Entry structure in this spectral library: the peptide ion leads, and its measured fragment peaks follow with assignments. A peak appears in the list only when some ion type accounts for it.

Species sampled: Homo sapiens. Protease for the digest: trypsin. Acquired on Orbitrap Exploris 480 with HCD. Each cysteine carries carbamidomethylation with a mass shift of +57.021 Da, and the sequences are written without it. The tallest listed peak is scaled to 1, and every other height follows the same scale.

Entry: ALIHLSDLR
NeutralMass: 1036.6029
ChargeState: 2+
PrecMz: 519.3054
mz: [110.071, 157.133, 175.118, 185.129, 288.202, 370.704, 407.275, 427.246, 435.270, 453.210, 483.790, 490.262, 548.354, 603.345, 732.407, 740.401, 750.415, 853.494]
intensity: [0.30, 0.20, 0.19, 0.23, 1.00, 0.64, 0.11, 0.23, 0.13, 0.19, 0.07, 0.25, 0.10, 0.56, 0.07, 0.64, 0.23, 0.22]
ion: ["imm H", "a2+", "y1+", "b2+", "y2+", "y6++", "a4+", "y7++", "b4+", "int. HLSD", "y8++", "y4+", "b5+", "y5+", "b7-H2O+", "y6+", "b7+", "y7+"]
Estimated probability: 99%

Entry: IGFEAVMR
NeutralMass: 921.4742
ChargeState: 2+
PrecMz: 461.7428
mz: [120.080, 143.118, 171.112, 175.119, 177.102, 205.096, 249.123, 277.118, 306.159, 376.690, 476.263, 605.305, 752.372, 809.394]
intensity: [0.31, 0.03, 0.13, 0.07, 0.05, 0.05, 0.07, 0.07, 0.07, 0.03, 0.30, 0.30, 0.27, 1.00]
ion: ["imm F", "a2+", "b2+", "y1+", "int. GF-CO", "int. GF", "int. FE-CO", "int. FE", "y2+", "y6++", "y4+", "y5+", "y6+", "y7+"]
Estimated probability: 99%

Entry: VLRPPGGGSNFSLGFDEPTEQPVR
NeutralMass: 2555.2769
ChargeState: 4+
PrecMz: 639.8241
mz: [120.080, 171.112, 175.119, 185.164, 213.159, 245.075, 320.122, 369.260, 371.239, 413.723, 468.254, 499.300, 541.789, 576.294, 576.799, 585.300, 628.341, 632.842, 670.356, 729.382, 808.426, 821.462, 826.437, 935.500, 955.471, 1070.508, 1082.564, 1169.604]
intensity: [1.00, 0.08, 0.11, 0.14, 0.12, 0.12, 0.08, 0.13, 0.27, 0.38, 0.07, 0.16, 0.17, 0.11, 0.15, 0.11, 0.17, 0.08, 0.17, 0.18, 0.16, 0.07, 0.68, 0.15, 0.07, 0.13, 0.07, 0.07]
ion: ["imm F", "int. LG", "y1+", "a2+", "b2+", "int. DE", "int. GFD", "b3+", "y3+", "y7++", "b10++", "y4+", "b11++", "b12-H2O++", "b12-NH3++", "b12++", "y5+", "b13-H2O++", "b14++", "y6+", "y7-H2O+", "b9+", "y7+", "b10+", "y8+", "y9+", "b11+", "b12+"]
Estimated probability: 99%

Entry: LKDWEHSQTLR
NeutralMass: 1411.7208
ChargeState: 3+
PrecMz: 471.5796
mz: [110.071, 158.091, 175.118, 242.186, 274.118, 288.203, 302.113, 371.202, 389.248, 426.717, 433.886, 435.724, 465.909, 499.300, 517.311, 528.761, 577.270, 586.275, 604.342, 641.322, 641.814, 650.321, 741.394, 870.435]
intensity: [0.29, 0.08, 0.28, 0.06, 0.11, 0.08, 0.11, 0.20, 0.10, 0.07, 0.19, 0.07, 0.11, 0.05, 0.12, 0.18, 0.16, 1.00, 0.37, 0.11, 0.08, 0.64, 0.29, 0.20]
ion: ["imm H", "y1-NH3+", "y1+", "b2+", "int. DW-CO", "y2+", "int. DW", "y6++", "y3+", "y7-H2O++", "y10+++", "y7++", "p-NH3+++", "y4-H2O+", "y4+", "y8++", "y9-H2O++", "y9++", "y5+", "y10-H2O++", "y10-NH3++", "y10++", "y6+", "y7+"]
Estimated probability: 99%